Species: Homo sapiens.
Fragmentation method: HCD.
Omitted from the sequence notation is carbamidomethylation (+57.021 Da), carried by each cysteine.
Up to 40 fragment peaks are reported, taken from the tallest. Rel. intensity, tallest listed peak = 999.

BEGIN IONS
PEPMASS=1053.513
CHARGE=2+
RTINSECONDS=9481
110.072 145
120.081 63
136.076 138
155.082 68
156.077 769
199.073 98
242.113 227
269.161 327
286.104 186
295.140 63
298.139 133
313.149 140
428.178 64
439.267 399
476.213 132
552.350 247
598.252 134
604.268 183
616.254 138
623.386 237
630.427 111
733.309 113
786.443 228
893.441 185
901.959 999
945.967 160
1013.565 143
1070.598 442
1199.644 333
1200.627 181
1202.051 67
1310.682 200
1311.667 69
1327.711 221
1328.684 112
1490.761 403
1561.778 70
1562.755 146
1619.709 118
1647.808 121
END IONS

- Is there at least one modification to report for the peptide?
  No, none to report.

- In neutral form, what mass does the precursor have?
  2105.011 Da, calculated as (m/z − 1.00728) × 2.

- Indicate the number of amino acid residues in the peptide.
  Residues: 21.

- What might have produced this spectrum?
  DTSPGSAYQEGGGLYALGLIH (0.99)

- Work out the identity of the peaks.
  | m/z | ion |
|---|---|
| 110.072 | imm. H |
| 136.076 | imm. Y |
| 155.082 | int PG |
| 156.077 | y1 |
| 199.073 | b2-H2O |
| 242.113 | int SPG |
| 269.161 | y2 |
| 286.104 | b3-H2O |
| 313.149 | int PGSA |
| 439.267 | y4 |
| 476.213 | int PGSAY |
| 552.350 | y5 |
| 598.252 | b7-H2O |
| 604.268 | int PGSAYQ |
| 616.254 | b7 |
| 623.386 | y6 |
| 786.443 | y7 |
| 893.441 | y18-NH3++ |
| 901.959 | y18++ |
| 1013.565 | y10 |
| 1070.598 | y11 |
| 1199.644 | y12 |
| 1310.682 | y13-NH3 |
| 1327.711 | y13 |
| 1490.761 | y14 |

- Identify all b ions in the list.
  b7.

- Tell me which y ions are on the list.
  y1, y2, y4, y5, y6, y7, y10, y11, y12, y13, y14 and y18.

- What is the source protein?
  26S proteasome non-ATPase regulatory subunit 1 (PSMD1, Q99460), residues 430 to 450.